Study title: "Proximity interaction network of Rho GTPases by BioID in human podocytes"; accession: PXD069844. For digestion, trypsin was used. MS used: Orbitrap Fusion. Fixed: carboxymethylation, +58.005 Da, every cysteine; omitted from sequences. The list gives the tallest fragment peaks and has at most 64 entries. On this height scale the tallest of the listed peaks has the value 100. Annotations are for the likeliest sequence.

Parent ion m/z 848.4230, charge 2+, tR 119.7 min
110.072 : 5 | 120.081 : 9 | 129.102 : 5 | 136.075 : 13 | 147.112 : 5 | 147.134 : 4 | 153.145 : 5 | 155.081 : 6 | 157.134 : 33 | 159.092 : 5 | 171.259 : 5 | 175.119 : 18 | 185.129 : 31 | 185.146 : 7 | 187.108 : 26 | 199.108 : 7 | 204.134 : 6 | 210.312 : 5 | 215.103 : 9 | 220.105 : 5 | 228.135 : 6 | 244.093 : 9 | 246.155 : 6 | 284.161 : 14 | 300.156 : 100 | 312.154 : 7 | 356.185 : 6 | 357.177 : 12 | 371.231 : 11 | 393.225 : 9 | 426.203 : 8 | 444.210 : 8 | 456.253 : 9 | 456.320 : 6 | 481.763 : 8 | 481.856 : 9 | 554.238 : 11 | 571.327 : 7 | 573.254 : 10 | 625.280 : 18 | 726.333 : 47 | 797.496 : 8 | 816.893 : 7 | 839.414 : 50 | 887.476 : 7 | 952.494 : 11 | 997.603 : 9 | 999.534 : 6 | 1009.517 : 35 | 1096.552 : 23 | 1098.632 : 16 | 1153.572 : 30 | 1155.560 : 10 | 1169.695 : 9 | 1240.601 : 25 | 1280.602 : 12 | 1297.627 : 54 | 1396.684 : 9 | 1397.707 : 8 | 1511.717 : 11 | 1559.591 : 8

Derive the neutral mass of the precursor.
It comes to 1694.831 Da, via (m/z − 1.00728) × 2.

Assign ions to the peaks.
175.12 [y1] | 246.16 [y2] | 393.23 [y3] | 554.24 [y4] | 625.28 [y5] | 726.33 [y6] | 839.41 [y7] | 952.49 [y8] | 1009.52 [y9] | 1096.55 [y10] | 1153.57 [y11] | 1240.60 [y12] | 1297.63 [y13] | 1396.68 [y14] | 1511.72 [y15] | 185.13 [b2] | 300.16 [b3] | 456.25 [b5] | 1280.60 [y13-NH3] | 157.13 [a2] | 187.11 [internal-DV-CO] | 215.10 [internal-DV] | 371.23 [internal-SGIL] | 120.08 [immonium F]

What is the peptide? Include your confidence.
ALDVGSGSGILTACFAR, 99%

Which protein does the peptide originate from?
Protein-L-isoaspartate(D-aspartate) O-methyltransferase (PCMT1, P22061), residues 82 to 98.

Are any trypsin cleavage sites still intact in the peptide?
None present.

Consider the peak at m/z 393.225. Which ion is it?
Ion y3 is the peak at m/z 393.225: the last 3 residues (FAR), charge 1+.